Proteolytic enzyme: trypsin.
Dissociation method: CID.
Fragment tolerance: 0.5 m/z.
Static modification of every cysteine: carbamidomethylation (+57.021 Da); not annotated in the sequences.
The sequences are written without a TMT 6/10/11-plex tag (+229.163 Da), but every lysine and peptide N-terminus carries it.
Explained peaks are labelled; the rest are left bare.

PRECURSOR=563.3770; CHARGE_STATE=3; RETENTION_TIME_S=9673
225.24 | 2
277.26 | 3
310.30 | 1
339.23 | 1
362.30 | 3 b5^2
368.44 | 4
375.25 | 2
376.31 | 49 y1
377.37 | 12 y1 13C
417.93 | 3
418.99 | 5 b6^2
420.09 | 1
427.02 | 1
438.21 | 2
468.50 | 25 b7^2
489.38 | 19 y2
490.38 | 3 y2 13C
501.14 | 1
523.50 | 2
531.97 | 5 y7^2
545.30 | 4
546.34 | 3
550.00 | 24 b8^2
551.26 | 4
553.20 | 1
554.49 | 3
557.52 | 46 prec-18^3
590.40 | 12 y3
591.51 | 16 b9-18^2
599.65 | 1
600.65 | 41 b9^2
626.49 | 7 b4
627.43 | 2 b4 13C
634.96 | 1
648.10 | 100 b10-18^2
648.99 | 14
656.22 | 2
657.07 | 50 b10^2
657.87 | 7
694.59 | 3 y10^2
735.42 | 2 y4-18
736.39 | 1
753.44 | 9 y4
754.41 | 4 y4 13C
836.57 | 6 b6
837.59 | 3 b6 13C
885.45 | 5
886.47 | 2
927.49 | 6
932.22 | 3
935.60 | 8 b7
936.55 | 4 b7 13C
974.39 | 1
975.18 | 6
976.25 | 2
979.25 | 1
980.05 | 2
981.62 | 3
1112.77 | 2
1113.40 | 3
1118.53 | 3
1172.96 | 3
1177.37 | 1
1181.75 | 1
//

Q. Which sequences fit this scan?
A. ALLVPLVYTIK
Confidence: 99%
Alternative assignments: none in contention

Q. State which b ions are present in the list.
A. b4, b5, b6, b7, b8, b9 and b10.

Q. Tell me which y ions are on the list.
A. y1, y2, y3, y4, y7 and y10.

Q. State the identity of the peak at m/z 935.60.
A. The peak at m/z 935.60 comes from b7, that is, the first 7 residues (ALLVPLV), charge 1+.

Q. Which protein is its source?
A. Cytochrome c1, heme protein, mitochondrial (CYC1, P08574), residues 297 to 307.